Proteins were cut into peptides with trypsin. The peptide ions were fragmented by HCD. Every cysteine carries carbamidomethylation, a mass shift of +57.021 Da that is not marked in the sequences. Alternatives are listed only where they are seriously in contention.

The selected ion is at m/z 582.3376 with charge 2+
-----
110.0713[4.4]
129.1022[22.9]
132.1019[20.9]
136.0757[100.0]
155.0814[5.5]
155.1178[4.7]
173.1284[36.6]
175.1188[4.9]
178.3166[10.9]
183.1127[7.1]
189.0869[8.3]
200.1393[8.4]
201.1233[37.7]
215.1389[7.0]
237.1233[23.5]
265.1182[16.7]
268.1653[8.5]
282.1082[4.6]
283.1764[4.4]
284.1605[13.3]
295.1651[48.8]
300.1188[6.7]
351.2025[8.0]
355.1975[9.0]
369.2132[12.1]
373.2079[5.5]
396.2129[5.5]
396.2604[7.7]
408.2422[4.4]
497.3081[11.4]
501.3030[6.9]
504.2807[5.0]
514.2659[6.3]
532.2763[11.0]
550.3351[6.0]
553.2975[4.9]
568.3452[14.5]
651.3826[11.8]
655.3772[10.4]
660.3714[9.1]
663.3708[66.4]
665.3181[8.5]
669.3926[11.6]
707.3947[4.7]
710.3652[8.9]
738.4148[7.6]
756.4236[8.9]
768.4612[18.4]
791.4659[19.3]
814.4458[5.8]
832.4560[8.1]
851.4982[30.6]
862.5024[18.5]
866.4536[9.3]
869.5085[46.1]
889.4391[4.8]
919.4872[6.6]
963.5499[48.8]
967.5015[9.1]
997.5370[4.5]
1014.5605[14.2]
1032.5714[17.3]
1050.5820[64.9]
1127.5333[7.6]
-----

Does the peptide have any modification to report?
No modifications to list.

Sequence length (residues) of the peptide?
11 amino acid residues.

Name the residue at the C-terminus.
L/I = leucine or isoleucine.

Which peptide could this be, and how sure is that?
ISTAKPGITYL
Confidence: 99%
Other contenders: none

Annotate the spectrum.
{"132.1019": "y1", "295.1651": "y2", "396.2129": "y3", "663.3708": "y6", "791.4659": "y7", "862.5024": "y8", "963.5499": "y9", "1050.5820": "y10", "201.1233": "b2", "373.2079": "b4", "501.3030": "b5", "655.3772": "b7", "768.4612": "b8", "869.5085": "b9", "1032.5714": "b10", "183.1127": "b2-H2O", "284.1605": "b3-H2O", "355.1975": "b4-H2O", "851.4982": "b9-H2O", "1014.5605": "b10-H2O", "173.1284": "a2", "155.0814": "PG internal", "189.0869": "ST internal", "200.1393": "AK internal", "215.1389": "IT internal", "237.1233": "TY-CO internal", "265.1182": "TY internal", "268.1653": "PGI internal", "283.1764": "KPG internal", "369.2132": "PGIT internal", "396.2604": "KPGI internal", "532.2763": "PGITY internal", "136.0757": "Imm-Y"}

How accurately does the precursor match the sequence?
The theoretical value, m/z 582.3372, yields a relative error of +0.7 ppm.

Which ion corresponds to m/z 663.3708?
For m/z 663.3708, the assignment is y6: the last 6 residues (PGITYL), charge 1+.

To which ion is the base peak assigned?
Ion Imm-Y is the peak at m/z 136.0757: the immonium ion of tyrosine.